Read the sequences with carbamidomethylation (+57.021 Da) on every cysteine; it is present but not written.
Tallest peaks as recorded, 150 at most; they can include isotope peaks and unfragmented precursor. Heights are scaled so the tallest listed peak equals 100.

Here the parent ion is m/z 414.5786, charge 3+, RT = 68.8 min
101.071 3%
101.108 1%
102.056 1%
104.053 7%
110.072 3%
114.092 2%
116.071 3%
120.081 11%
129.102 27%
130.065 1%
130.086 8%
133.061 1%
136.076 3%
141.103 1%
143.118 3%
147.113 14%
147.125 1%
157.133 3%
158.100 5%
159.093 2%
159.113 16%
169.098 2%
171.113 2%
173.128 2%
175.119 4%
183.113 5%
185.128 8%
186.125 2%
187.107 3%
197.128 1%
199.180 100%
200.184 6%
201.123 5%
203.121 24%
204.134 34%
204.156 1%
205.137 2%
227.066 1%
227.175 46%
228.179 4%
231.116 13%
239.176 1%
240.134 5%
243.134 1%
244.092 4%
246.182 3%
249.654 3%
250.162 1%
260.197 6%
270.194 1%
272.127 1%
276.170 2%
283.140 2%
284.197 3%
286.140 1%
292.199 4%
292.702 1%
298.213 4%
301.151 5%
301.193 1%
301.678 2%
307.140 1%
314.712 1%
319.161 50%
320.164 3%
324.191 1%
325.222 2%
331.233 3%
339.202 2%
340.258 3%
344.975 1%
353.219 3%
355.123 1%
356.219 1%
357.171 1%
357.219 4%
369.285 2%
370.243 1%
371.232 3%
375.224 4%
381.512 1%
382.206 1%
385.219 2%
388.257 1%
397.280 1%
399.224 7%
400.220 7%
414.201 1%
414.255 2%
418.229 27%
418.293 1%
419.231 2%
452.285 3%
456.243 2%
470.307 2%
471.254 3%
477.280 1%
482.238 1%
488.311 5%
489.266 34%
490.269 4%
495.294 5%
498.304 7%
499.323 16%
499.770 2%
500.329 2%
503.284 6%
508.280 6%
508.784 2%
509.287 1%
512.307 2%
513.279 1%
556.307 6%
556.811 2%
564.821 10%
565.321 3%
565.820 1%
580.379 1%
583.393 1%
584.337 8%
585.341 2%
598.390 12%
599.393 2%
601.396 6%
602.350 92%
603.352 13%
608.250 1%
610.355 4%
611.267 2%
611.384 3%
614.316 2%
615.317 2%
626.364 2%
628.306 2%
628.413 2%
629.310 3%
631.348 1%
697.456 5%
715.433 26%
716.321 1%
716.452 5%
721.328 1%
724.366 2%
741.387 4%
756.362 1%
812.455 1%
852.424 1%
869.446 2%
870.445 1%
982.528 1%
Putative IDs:
* LIRDLQDQLK	99%
Mods: none | Elemental formula: C54H96N16O17 | Matched intensity: 31% | Precursor neutral mass: 1240.714 Da | Order not shown by the fragments: R3-D4
Peak labels: Imm-Q 101.071, Imm-K 101.108, y1-H2O 129.102, y1-NH3 130.086, y1 147.113, a2 199.180, a2 isotope 200.184, b2 227.175, b2 isotope 228.179, b4++ 249.654, y2 260.197, y3-H2O 370.243, y3-NH3 371.232, int. IRD 385.219, y3 388.257, a4 470.307, b4 498.304, y8-NH3++ 499.770, y4 503.284, y8++ 508.280, y8++ isotope 508.784, y8++ 2nd isotope 509.287, int. RDLQ 513.279, y9-NH3++ 556.307, y9-NH3++ isotope 556.811, y9++ 564.821, y9++ isotope 565.321, y9++ 2nd isotope 565.820, a5 583.393, b5 611.384, y5-NH3 614.316, y5-NH3 isotope 615.317, y5 631.348, b8 982.528
Probably mixed in: MVVPAALK (2+), giving b2 231.116, y3 331.233, y5 499.323, y6 598.390, y7 697.456

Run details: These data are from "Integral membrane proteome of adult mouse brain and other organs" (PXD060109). Species sampled: Mus musculus. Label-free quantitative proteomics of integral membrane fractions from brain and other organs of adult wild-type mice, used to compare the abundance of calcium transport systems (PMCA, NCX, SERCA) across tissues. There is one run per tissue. Proteins were subjected to digestion with trypsin.